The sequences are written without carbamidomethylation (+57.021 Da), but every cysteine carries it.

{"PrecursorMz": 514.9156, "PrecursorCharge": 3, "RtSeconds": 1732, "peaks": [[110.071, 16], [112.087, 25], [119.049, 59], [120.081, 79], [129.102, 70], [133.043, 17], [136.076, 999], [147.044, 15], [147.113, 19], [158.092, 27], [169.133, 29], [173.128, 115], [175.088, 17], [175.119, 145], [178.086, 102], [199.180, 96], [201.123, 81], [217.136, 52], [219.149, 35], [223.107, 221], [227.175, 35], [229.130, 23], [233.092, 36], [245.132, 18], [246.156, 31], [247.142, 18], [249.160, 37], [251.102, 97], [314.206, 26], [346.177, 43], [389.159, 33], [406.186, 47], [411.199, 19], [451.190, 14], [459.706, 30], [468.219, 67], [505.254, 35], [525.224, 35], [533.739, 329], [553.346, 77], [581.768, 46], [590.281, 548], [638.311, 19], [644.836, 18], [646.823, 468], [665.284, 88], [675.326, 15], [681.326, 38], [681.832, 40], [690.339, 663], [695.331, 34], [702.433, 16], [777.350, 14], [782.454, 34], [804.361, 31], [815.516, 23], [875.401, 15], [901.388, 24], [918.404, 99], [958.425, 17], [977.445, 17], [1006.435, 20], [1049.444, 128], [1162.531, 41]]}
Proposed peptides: {"YSIIMNRCVCAR": "near certain"}
Modifications: only the fixed ones
Elemental formula: C63H107N21O18S3
Backbone bonds with an ion: 11 of 11
Identified fragments:
immonium Y 136.076
y11++ 690.339
y9++ 590.281
y10++ 646.823
y8++ 533.739
a2 223.107
y1 175.119
y8-NH3 1049.444
internal-SI-CO 173.128
y7-NH3 918.404
b2 251.102
internal-II-CO 199.180
y5 665.284
internal-SI 201.123
y7++ 468.219
internal-IM-CO 217.136
y3 406.186
y9-NH3++ 581.768
b3-H2O 346.177
y9-NH3 1162.531
y11-NH3++ 681.832
y11-H2O++ 681.326
b2-H2O 233.092
internal-II 227.175
y4 505.254
y8-NH3++ 525.224
y3-NH3 389.159
y2 246.156
y6-NH3 804.361
y7-NH3++ 459.706
y1-NH3 158.092
internal-SII 314.206
immonium R-NH3 112.087
y2-NH3 229.130
y10-NH3++ 638.311
y6++ 411.199
internal-IM 245.132
immonium C(cam) 133.043

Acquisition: Conditions of this sample: run type: standard. Method used for fragmentation: HCD. The sample consists of synthetic peptides.